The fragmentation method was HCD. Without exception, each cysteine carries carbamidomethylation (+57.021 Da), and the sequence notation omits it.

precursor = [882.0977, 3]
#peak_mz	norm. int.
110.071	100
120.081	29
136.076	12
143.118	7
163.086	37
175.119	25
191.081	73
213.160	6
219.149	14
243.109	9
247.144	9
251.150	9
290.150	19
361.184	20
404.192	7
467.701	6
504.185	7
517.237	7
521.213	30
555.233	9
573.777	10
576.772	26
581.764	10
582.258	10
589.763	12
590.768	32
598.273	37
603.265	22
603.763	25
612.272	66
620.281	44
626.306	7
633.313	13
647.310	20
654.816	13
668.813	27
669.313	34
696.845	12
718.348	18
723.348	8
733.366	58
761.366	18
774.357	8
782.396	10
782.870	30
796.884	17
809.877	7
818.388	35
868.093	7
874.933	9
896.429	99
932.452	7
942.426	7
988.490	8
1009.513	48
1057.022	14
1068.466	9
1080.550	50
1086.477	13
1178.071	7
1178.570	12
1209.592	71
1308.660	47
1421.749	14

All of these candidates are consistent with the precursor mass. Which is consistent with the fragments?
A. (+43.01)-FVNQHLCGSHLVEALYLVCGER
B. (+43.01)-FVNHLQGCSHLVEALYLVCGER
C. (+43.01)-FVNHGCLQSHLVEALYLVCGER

A - (+43.01)-FVNQHLCGSHLVEALYLVCGER.

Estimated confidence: very high
Interpreted peaks: 110.071 Imm-H; 120.081 Imm-F; 136.076 Imm-Y; 163.086 a1; 175.119 y1; 191.081 b1; 213.160 internal LV; 243.109 internal NQ; 251.150 internal HL; 290.150 b2; 361.184 y3; 404.192 b3; 504.185 y4-17; 521.213 y4; 603.763 b10-17^2+; 612.272 b10^2+; 620.281 y5; 668.813 b11^2+; 669.313 b5; 718.348 b12^2+; 733.366 y6; 774.357 b13-17^2+; 782.396 b6; 782.870 b13^2+; 809.877 b14-17^2+; 818.388 b14^2+; 874.933 b15^2+; 896.429 y7; 942.426 b7; 988.490 y17^2+; 1009.513 y8; 1057.022 y18^2+; 1068.466 b9-18; 1080.550 y9; 1086.477 b9; 1178.071 y20^2+; 1178.570 y20^2+ M+1; 1209.592 y10; 1308.660 y11; 1421.749 y12